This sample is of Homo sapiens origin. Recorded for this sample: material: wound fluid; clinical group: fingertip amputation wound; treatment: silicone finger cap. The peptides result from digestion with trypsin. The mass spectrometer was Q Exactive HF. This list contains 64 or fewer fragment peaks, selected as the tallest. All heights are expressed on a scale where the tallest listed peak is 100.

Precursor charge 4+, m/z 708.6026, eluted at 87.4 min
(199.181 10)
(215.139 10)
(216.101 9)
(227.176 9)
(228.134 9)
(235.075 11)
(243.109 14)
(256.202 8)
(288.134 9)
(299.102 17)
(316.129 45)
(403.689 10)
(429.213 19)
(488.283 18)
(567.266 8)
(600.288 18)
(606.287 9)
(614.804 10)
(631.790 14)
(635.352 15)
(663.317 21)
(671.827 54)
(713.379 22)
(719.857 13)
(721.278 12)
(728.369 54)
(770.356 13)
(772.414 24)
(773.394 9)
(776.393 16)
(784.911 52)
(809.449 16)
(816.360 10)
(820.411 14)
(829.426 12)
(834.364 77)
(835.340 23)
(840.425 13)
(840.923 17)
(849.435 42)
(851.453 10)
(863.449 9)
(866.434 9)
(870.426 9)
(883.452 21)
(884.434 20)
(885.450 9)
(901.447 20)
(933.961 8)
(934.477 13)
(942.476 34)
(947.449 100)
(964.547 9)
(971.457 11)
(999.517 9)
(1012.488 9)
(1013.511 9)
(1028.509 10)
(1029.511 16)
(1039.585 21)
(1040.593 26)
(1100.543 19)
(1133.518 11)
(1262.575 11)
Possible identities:
* SM[Oxidation]GGKEDLIWELLNQAQEHFGK[Trimethyl]DK 30%
Identified fragments: 947.449 = b9; 834.364 = b8; 883.452 = b9-CH4SO; 901.447 = b16^2; 429.213 = internal IWE; 840.923 = y14-H2O^2; 631.790 = b11^2; 934.477 = y15-NH3^2; 721.278 = b7; 235.075 = b2; 1262.575 = b11; 1133.518 = b10; 816.360 = b8-H2O; 999.517 = y16^2; 1013.511 = y8-NH3; 885.450 = y7-NH3; 866.434 = y22^3; 933.961 = y15-H2O^2; 567.266 = b10^2